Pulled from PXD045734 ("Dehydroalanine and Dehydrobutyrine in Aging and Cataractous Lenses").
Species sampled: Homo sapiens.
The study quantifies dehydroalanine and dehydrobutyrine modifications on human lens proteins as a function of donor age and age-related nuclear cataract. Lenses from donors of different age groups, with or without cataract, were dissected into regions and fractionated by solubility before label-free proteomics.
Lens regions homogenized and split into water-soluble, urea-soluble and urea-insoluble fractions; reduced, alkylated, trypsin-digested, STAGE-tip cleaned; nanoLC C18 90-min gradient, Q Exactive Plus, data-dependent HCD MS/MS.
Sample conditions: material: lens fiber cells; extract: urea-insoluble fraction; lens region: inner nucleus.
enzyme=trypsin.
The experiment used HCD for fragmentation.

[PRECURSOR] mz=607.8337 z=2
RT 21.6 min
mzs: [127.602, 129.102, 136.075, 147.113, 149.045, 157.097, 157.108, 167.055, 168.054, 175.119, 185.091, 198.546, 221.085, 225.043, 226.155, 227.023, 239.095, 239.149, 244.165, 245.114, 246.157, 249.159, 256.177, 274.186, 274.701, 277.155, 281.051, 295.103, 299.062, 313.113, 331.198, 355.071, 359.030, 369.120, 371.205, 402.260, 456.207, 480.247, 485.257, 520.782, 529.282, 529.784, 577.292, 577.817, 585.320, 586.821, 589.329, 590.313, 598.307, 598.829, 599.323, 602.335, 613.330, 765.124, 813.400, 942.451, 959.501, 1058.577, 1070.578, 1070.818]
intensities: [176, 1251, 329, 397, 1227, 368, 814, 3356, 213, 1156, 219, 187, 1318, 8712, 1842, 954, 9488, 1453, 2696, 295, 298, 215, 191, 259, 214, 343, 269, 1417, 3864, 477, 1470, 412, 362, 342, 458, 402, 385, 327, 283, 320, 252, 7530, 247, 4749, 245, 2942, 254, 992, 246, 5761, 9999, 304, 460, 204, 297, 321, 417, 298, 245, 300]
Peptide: VRDLEAERAR (0.98)
Elemental formula: C49H87N19O17; Precursor mass error: +0.1 ppm; Explained intensity: 28%; Cleavages seen: 6 of 9; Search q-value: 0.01; Source protein: Filensin (BFSP1, Q12934); Position in protein: 99-108; Order not fixed by the main ion series: V1-R2, L4-E5, A6-E7
Annotated peaks: 599.323 = prec-NH3++, 598.829 = prec-H2O++, 239.149 = b2-NH3, 175.119 = y1, 157.108 = y1-H2O, 613.330 = b5, 371.205 = b3, 959.501 = y8, 402.260 = y3, 480.247 = y8++, 942.451 = y8-NH3, 520.782 = b9++, 602.335 = y5, 246.157 = y2, 813.400 = b7, 485.257 = b8++, 585.320 = y5-NH3, 256.177 = b2